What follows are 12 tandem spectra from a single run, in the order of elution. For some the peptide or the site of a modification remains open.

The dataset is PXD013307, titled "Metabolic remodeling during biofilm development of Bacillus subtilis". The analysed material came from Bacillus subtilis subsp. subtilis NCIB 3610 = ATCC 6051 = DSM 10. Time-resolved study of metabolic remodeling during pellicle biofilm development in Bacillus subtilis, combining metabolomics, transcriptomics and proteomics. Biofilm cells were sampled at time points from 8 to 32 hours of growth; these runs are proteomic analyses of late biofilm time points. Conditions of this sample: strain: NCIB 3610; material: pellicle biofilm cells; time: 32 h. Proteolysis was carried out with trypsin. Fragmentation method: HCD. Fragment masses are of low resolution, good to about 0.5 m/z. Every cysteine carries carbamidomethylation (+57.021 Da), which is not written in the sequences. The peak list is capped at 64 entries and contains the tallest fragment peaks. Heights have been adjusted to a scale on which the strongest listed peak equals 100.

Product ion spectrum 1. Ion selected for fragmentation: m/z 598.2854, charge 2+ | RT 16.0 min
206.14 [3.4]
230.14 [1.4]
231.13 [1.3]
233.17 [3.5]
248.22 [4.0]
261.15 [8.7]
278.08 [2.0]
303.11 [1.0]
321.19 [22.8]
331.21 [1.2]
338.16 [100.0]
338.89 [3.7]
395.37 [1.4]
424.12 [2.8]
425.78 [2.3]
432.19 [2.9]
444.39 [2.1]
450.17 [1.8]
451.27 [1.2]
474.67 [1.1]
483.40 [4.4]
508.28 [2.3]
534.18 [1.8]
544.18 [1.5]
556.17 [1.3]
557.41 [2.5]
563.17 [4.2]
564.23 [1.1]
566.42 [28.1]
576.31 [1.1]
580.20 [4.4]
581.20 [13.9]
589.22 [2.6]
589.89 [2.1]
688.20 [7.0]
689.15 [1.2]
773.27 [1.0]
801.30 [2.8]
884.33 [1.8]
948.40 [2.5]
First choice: TEDRADIM[Oxidation]TK
Assignment confidence: probable
Share of listed intensity explained: 10% | Bonds covered: 5 of 9 | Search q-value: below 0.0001 | From protein: 3-oxo-glucose-6-phosphate:glutamate aminotransferase (ntdA, O07566) | Protein positions: 357-366 | Taxon: Bacillus subtilis | Order taken from the database: T1-E2, R4-D6, T9-K10
Peak annotations: 248.22 = y2, 425.78 = y7^2+, 483.40 = y8^2+, 508.28 = y4, 589.22 = parent-H2O^2+, 688.20 = b6, 689.15 = b6 13C, 801.30 = b7

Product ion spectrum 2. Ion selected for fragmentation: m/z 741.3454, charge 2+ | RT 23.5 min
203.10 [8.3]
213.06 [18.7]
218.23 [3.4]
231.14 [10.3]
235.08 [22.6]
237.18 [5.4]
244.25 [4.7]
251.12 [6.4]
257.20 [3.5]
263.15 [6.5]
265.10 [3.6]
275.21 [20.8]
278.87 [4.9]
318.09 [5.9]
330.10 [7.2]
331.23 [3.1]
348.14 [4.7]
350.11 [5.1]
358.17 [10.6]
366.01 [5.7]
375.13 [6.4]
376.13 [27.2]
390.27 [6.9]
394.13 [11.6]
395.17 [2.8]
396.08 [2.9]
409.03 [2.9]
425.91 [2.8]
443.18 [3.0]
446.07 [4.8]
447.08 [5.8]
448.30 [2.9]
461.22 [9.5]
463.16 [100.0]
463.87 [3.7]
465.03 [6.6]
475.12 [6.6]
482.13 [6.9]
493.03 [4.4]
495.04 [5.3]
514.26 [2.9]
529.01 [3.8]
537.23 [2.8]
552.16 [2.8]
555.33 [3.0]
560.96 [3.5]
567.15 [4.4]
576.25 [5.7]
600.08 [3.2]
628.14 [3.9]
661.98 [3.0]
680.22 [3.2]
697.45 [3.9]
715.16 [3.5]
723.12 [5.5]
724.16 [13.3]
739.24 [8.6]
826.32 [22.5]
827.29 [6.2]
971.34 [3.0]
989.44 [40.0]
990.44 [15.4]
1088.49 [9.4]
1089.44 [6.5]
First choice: ETYVYSYDADKK
Assignment confidence: secure
Share of listed intensity explained: 44% | Bonds covered: 9 of 11 | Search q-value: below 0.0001 | From protein: tRNA nuclease WapA (wapA, Q07833) | Protein positions: 1134-1145 | Taxon: Bacillus subtilis | Order taken from the database: E1-T2
Peak annotations: 203.10 = a2, 213.06 = b2-H2O, 231.14 = b2, 257.20 = y2-H2O, 275.21 = y2, 376.13 = b3-H2O, 390.27 = y3, 394.13 = b3, 395.17 = b3 13C, 443.18 = y4-H2O, 461.22 = y4, 475.12 = b4-H2O, 576.25 = y5, 739.24 = y6, 826.32 = y7, 827.29 = y7 13C, 971.34 = y8-H2O, 989.44 = y8, 990.44 = y8 13C, 1088.49 = y9, 1089.44 = y9 13C

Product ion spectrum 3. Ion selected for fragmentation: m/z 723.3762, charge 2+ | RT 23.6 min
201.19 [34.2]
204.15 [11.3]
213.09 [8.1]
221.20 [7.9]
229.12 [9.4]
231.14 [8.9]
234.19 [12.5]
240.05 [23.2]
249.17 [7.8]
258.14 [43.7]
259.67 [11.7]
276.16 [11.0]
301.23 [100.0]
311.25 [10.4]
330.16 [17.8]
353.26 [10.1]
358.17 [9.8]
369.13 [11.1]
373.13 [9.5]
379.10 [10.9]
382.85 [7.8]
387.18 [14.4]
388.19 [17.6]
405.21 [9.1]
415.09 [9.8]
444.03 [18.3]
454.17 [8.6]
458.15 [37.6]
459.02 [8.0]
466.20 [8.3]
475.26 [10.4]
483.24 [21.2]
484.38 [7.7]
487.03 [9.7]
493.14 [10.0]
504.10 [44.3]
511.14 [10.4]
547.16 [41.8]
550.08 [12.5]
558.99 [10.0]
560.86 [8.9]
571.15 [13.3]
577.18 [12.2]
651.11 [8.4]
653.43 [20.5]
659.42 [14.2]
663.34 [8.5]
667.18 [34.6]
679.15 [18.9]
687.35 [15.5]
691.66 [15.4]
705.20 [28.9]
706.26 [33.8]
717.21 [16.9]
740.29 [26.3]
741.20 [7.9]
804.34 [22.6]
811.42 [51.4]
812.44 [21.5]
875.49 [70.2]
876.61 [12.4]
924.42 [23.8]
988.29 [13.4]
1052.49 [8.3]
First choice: AEEQIASGIPM[Oxidation]KR
Assignment confidence: secure
Share of listed intensity explained: 24% | Bonds covered: 7 of 12 | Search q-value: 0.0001 | From protein: NADPH-dependent reductase BacG (bacG, P39644) | Protein positions: 210-222 | Taxon: Bacillus subtilis | Order taken from the database: A1-E2, G8-I9, P10-R13
Peak annotations: 201.19 = b2, 330.16 = b3, 458.15 = b4, 459.02 = b4 13C, 547.16 = y4, 558.99 = y10^2+, 571.15 = b5, 717.21 = y6, 804.34 = y7, 875.49 = y8, 876.61 = y8 13C

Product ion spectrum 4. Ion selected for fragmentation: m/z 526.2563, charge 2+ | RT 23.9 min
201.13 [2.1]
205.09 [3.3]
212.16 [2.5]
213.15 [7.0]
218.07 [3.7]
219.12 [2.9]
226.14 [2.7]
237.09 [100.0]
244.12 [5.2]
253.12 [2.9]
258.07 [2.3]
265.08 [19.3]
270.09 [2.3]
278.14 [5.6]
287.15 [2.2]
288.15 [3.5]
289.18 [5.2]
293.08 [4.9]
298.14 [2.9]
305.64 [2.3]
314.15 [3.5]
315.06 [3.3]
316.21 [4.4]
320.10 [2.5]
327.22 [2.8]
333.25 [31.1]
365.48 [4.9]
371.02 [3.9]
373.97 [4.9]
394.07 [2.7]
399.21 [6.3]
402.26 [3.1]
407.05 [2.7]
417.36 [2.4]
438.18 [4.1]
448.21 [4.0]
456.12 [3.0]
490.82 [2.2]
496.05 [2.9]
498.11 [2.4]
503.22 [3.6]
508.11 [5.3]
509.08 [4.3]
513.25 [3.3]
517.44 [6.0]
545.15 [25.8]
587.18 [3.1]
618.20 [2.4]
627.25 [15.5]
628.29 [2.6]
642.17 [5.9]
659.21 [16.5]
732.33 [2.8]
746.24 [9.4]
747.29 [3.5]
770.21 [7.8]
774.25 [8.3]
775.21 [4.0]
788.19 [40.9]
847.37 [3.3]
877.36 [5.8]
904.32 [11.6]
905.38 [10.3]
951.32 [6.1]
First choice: FGDNDTLAAK
Assignment confidence: probable
Share of listed intensity explained: 11% | Bonds covered: 7 of 9 | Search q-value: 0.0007 | From protein: Glutamate 5-kinase 2 (proJ, O07509) | Protein positions: 149-158 | Taxon: Bacillus subtilis | Order taken from the database: N4-D5, A9-K10
Peak annotations: 201.13 = y2-NH3, 205.09 = b2, 218.07 = y2, 289.18 = y3, 320.10 = b3, 402.26 = y4, 503.22 = y5, 732.33 = y7, 746.24 = b7-NH3, 747.29 = b7-NH3 13C, 847.37 = y8, 904.32 = y9

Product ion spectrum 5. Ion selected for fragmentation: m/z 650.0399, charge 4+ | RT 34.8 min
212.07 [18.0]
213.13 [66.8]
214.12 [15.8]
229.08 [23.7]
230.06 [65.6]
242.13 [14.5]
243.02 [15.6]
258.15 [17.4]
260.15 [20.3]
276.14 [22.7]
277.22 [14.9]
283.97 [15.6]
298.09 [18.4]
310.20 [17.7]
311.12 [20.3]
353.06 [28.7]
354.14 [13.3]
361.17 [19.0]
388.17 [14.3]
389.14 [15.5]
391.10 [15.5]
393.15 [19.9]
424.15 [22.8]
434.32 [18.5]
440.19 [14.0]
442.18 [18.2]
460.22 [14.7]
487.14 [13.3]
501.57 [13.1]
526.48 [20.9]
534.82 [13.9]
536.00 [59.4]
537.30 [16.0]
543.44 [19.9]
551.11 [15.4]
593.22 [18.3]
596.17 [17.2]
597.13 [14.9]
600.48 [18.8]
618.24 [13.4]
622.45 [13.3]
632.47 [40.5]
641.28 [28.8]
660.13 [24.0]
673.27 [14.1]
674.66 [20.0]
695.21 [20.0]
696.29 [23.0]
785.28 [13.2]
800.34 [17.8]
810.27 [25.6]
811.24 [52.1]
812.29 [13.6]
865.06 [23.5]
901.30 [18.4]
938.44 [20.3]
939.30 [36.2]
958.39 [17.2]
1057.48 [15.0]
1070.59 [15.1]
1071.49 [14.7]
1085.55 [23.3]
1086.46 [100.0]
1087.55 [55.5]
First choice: ETASAVYM[Oxidation]ENDNADLHFHFNQK
Assignment confidence: probable
Share of listed intensity explained: 22% | Bonds covered: 6 of 21 | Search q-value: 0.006 | From protein: Stage VI sporulation protein D (spoVID, P37963) | Protein positions: 380-401 | Taxon: Bacillus subtilis | Order taken from the database: E1-A5, V6-Y7, N10-D14, L15-F17, H18-K22
Peak annotations: 213.13 = b2-H2O, 258.15 = y2-NH3, 389.14 = y3 or b4, 442.18 = b5-H2O, 460.22 = b5, 536.00 = y8^2+ or y4, 673.27 = y5, 800.34 = y13^2+, 865.06 = y14^2+, 938.44 = y15^2+, 939.30 = y7-H2O, 1070.59 = y8

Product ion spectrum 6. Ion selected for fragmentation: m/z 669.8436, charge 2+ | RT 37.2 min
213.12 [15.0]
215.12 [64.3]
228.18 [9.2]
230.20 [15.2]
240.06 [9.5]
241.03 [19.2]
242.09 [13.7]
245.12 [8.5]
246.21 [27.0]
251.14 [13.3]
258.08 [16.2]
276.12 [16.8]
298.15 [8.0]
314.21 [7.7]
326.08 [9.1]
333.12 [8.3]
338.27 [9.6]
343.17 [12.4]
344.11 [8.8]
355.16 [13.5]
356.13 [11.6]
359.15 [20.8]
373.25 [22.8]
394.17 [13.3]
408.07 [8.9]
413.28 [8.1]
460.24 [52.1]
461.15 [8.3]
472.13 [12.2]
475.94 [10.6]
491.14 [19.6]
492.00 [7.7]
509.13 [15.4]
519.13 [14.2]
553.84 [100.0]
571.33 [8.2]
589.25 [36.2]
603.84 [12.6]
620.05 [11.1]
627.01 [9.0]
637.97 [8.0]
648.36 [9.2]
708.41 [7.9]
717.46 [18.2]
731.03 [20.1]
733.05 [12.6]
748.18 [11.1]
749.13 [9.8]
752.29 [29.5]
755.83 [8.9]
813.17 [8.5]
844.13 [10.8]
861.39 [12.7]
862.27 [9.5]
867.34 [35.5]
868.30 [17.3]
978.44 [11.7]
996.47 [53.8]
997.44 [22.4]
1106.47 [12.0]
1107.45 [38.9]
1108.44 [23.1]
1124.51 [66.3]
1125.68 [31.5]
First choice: TIQEDYETLVK
Assignment confidence: secure
Share of listed intensity explained: 59% | Bonds covered: 8 of 10 | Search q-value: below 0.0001 | From protein: Prespore-specific transcriptional regulator RsfA (rsfA, P39650) | Protein positions: 214-224 | Taxon: Bacillus subtilis | Order taken from the database: T1-I2, V10-K11
Peak annotations: 215.12 = b2, 246.21 = y2, 326.08 = b3-NH3, 343.17 = b3, 359.15 = y3, 460.24 = y4, 461.15 = y4 13C, 472.13 = b4, 553.84 = y9-H2O^2+, 571.33 = y5-H2O, 589.25 = y5, 752.29 = y6, 861.39 = b7-H2O, 867.34 = y7, 868.30 = y7 13C, 978.44 = y8-H2O, 996.47 = y8, 997.44 = y8 13C, 1106.47 = y9-H2O, 1107.45 = y9-NH3, 1108.44 = y9-NH3 13C, 1124.51 = y9, 1125.68 = y9 13C

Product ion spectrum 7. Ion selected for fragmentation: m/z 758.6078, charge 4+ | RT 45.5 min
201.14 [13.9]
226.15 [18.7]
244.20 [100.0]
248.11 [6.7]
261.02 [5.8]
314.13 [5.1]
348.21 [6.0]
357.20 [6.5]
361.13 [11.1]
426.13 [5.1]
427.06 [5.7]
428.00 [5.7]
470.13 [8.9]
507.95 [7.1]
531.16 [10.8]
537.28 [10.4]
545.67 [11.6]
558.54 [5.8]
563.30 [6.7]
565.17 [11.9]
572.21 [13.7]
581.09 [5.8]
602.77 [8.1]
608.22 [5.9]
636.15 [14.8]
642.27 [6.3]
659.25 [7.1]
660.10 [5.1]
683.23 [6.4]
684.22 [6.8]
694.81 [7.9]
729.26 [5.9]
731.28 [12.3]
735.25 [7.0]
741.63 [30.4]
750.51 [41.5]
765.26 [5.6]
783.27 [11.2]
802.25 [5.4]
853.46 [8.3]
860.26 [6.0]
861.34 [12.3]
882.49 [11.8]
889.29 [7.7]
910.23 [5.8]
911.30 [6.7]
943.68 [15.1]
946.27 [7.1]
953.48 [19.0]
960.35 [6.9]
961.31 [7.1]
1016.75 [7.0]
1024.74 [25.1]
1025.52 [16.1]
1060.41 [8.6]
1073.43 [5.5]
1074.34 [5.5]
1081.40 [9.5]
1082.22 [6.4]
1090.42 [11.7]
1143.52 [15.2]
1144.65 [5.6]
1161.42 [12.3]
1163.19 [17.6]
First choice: SICSMEYIYFSRPDSNIDGINVHSAR
Assignment confidence: probable
Share of listed intensity explained: 14% | Bonds covered: 7 of 25 | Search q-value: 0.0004 | From protein: Amidophosphoribosyltransferase (purF, P00497) | Protein positions: 245-270 | Taxon: Bacillus subtilis | Order taken from the database: S1-I2, S4-I8, Y9-D18, G19-I20, N21-V22, H23-A25
Peak annotations: 201.14 = b2, 361.13 = b3, 470.13 = y4, 683.23 = y6, 853.46 = y8, 953.48 = b25^3+, 1024.74 = y18^2+, 1090.42 = b18^2+

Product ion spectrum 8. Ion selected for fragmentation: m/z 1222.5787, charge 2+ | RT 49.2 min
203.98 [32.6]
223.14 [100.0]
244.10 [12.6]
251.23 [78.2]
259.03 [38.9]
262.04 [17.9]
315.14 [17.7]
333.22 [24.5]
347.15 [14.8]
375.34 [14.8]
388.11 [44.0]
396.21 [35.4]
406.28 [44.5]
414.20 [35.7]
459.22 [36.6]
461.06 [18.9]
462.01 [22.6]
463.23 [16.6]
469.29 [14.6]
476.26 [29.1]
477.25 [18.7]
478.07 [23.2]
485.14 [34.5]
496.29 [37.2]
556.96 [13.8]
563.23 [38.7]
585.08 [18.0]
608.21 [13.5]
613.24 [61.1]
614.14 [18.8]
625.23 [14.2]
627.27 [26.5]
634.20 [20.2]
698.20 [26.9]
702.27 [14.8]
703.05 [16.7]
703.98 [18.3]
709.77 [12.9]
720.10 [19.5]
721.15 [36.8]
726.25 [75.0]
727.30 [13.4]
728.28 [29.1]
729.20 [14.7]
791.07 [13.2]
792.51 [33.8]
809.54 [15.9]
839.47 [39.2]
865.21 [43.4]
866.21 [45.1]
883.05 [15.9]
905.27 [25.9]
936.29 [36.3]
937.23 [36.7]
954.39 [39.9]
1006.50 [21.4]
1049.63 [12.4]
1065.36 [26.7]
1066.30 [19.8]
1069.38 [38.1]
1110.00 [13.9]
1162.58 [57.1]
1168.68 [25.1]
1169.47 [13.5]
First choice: EEFAQDYALISLQAHTMYEGK
Assignment confidence: secure
Share of listed intensity explained: 33% | Bonds covered: 12 of 20 | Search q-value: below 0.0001 | From protein: Argininosuccinate synthase (argG, O34347) | Protein positions: 66-86 | Taxon: Bacillus subtilis | Order taken from the database: A4-D6, L9-Q13, G20-K21
Peak annotations: 203.98 = y2, 259.03 = b2, 315.14 = y3-H2O, 333.22 = y3, 388.11 = b3-H2O, 406.28 = b3, 459.22 = b4-H2O, 496.29 = y4, 627.27 = y5, 702.27 = b6-H2O, 703.05 = b6-NH3, 720.10 = b6, 728.28 = y6, 729.20 = y6 13C, 865.21 = y7, 866.21 = b7-NH3, 883.05 = b7, 936.29 = y8, 937.23 = b8-NH3, 954.39 = b8

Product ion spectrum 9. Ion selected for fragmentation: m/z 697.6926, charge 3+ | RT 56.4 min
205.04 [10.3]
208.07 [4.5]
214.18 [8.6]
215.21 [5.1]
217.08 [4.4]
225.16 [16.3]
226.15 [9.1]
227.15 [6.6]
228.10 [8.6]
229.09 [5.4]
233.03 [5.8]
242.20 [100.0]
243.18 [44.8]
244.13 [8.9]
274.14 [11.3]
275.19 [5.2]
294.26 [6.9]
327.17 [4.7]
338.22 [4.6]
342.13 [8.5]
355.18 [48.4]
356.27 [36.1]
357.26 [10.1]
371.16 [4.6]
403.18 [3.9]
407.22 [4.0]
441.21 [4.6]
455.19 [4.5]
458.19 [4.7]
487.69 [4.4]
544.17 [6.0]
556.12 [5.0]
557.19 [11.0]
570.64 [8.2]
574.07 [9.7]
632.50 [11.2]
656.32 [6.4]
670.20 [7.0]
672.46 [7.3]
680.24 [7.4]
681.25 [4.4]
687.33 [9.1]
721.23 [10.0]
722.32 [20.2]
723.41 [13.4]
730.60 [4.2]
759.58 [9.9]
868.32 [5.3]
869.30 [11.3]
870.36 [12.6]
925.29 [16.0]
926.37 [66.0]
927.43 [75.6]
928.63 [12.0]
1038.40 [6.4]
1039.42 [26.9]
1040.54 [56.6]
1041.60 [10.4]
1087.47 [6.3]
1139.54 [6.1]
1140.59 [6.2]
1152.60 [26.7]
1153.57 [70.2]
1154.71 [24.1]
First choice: MM[Oxidation]GDGFAILPSEGIVVSPVR
Assignment confidence: outside chance
Alternative assignments: M[Oxidation]MGDGFAILPSEGIVVSPVR [outside chance]
Peak annotations for the leading candidate: 274.14 = y2, 371.16 = y3, 441.21 = y4-NH3, 458.19 = y4, 557.19 = y5, 570.64 = y11^2+, 656.32 = y6, 1139.54 = y11

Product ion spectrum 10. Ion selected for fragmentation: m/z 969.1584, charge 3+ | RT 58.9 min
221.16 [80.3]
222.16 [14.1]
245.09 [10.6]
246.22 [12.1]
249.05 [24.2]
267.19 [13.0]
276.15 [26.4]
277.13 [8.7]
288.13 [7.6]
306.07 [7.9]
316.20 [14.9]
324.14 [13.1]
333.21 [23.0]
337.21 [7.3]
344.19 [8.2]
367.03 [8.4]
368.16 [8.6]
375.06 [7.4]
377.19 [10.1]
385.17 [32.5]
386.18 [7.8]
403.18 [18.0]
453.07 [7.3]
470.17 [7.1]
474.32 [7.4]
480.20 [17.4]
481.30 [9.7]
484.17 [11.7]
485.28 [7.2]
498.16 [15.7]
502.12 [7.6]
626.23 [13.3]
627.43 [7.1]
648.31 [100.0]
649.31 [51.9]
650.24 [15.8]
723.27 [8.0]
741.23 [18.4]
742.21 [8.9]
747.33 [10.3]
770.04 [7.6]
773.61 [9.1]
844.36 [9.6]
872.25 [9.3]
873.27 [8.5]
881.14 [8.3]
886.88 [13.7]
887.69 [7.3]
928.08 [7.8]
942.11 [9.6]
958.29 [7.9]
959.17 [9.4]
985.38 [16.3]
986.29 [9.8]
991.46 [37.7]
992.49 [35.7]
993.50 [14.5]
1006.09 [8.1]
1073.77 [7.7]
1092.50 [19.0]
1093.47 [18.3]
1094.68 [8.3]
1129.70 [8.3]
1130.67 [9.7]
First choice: TFKPGTEIQDMIWHETPFVPAFSVK
Assignment confidence: secure
Share of listed intensity explained: 46% | Bonds covered: 11 of 24 | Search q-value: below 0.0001 | From protein: Uncharacterized protein YphF (yphF, P39911) | Protein positions: 201-225 | Taxon: Bacillus subtilis | Order taken from the database: T1-F2, G5-E15, P17-F18, V24-K25
Peak annotations: 221.16 = a2, 246.22 = y2, 249.05 = b2, 276.15 = y5^2+, 333.21 = y3, 377.19 = b3, 474.32 = b4, 480.20 = y4, 648.31 = y6, 649.31 = y6 13C, 747.33 = y7, 985.38 = b9-NH3, 986.29 = b9-NH3 13C, 991.46 = y9, 1092.50 = y10, 1129.70 = b19^2+

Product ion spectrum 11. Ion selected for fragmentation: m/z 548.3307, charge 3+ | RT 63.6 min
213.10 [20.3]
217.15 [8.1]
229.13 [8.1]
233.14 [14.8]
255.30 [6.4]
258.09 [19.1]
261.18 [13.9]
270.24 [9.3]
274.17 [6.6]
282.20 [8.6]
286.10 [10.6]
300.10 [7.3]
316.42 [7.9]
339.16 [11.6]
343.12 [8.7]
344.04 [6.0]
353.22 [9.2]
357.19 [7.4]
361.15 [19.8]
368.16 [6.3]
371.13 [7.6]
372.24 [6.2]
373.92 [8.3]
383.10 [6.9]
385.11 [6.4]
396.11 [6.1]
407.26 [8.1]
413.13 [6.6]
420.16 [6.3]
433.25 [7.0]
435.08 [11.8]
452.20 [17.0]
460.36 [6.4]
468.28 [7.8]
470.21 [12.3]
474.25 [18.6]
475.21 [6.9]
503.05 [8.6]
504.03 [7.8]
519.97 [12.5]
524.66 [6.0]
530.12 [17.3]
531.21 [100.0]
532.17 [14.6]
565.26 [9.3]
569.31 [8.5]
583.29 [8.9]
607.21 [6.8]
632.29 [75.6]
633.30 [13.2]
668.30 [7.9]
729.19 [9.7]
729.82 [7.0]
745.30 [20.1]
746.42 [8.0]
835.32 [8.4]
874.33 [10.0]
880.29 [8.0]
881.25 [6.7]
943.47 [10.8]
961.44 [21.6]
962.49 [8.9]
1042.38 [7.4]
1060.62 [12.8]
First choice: VISIGIVSELTGLSVR
Assignment confidence: secure
Share of listed intensity explained: 56% | Bonds covered: 13 of 15 | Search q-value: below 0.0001 | From protein: HTH-type transcriptional regulator TnrA (tnrA, Q45666) | Protein positions: 13-28 | Taxon: Bacillus subtilis | Order taken from the database: V1-I2, V15-R16
Peak annotations: 213.10 = b2, 274.17 = y2, 282.20 = b3-H2O, 300.10 = b3, 343.12 = y3-H2O, 361.15 = y3, 413.13 = b4, 452.20 = b5-H2O, 470.21 = b5, 474.25 = y4, 475.21 = y4 13C, 531.21 = y5, 532.17 = y5 13C, 565.26 = b6-H2O, 583.29 = b6, 632.29 = y6, 633.30 = y6 13C, 745.30 = y7, 746.42 = y7 13C, 874.33 = y8, 943.47 = y9-H2O, 961.44 = y9, 962.49 = y9 13C, 1060.62 = y10

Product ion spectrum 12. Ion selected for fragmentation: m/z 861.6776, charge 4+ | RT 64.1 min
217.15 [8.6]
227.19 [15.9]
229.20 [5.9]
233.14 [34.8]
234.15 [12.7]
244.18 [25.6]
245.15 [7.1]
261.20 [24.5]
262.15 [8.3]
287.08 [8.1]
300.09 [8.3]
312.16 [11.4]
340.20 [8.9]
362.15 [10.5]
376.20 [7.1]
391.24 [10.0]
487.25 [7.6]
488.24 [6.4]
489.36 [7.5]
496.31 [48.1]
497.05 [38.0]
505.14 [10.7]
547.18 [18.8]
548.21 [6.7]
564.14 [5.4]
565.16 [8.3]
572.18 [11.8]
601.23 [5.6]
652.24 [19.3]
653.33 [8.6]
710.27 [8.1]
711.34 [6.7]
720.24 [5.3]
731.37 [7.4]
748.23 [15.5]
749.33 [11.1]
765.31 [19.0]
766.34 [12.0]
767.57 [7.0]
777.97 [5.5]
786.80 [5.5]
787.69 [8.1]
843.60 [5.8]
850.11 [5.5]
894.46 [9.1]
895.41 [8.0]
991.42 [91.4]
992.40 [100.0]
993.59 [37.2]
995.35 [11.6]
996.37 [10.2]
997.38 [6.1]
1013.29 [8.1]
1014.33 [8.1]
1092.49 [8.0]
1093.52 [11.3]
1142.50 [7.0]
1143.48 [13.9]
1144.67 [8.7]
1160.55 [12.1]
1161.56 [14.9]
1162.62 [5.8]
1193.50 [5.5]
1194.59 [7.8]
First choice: ANYALSKGVPIFVTEWGTSDASGNGGVFLDQSR
Assignment confidence: probable
Share of listed intensity explained: 19% | Bonds covered: 4 of 32 | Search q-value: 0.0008 | From protein: Endoglucanase (E5KCL6) | Protein positions: 209-241 | Taxon: Bacillus subtilis | Order taken from the database: A1-T14, E15-G23, N24-V27, F28-L29, D30-R33
Peak annotations: 487.25 = y4-H2O, 505.14 = y4, 601.23 = y5-NH3, 748.23 = b7 or y6-NH3, 765.31 = y6, 766.34 = y6 13C, 992.40 = y19^2+, 1092.49 = y10